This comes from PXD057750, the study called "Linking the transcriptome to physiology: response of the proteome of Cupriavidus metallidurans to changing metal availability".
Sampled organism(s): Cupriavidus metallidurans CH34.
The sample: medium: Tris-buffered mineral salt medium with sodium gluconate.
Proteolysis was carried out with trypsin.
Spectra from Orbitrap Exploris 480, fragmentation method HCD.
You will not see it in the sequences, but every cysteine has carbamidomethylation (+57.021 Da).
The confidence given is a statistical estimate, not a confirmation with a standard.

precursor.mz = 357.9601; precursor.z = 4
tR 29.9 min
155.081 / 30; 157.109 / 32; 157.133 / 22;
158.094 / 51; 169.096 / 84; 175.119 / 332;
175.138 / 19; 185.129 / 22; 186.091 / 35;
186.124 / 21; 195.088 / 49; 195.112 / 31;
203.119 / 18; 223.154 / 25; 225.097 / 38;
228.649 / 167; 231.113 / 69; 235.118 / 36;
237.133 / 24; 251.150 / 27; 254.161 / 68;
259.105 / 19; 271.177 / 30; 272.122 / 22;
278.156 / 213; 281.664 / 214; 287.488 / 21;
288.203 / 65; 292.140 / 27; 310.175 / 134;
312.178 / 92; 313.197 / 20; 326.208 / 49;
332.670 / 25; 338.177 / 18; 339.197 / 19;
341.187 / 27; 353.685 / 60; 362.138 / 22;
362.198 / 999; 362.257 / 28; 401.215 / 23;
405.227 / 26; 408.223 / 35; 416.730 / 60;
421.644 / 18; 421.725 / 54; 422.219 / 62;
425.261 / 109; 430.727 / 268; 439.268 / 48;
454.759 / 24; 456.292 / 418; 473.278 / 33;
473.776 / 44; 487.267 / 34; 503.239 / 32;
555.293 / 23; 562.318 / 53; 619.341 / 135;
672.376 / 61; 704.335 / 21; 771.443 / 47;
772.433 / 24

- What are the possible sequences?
  RPTRPDHLPAIR (0.99)

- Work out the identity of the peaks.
  m/z 157.109: y1-H2O
m/z 157.133: internal AI-CO
m/z 158.094: y1-NH3
m/z 169.096: internal PA
m/z 175.119: y1
m/z 185.129: internal AI
m/z 223.154: internal HL-CO
m/z 228.649: y4++
m/z 237.133: b2-NH3
m/z 251.150: internal HL
m/z 254.161: b2
m/z 271.177: y2-NH3
m/z 287.488: b7+++
m/z 288.203: y2
m/z 353.685: b6-NH3++
m/z 362.198: b6++
m/z 421.725: b7-H2O++
m/z 422.219: b7-NH3++
m/z 430.727: b7++
m/z 439.268: y4-NH3
m/z 456.292: y4
m/z 487.267: b8++
m/z 619.341: b11-NH3++

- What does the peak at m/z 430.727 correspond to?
  m/z 430.727 represents b7++, namely the first 7 residues (RPTRPDH), charge 2+.

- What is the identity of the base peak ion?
  What appears at m/z 362.198 is b6++, namely the first 6 residues (RPTRPD), charge 2+.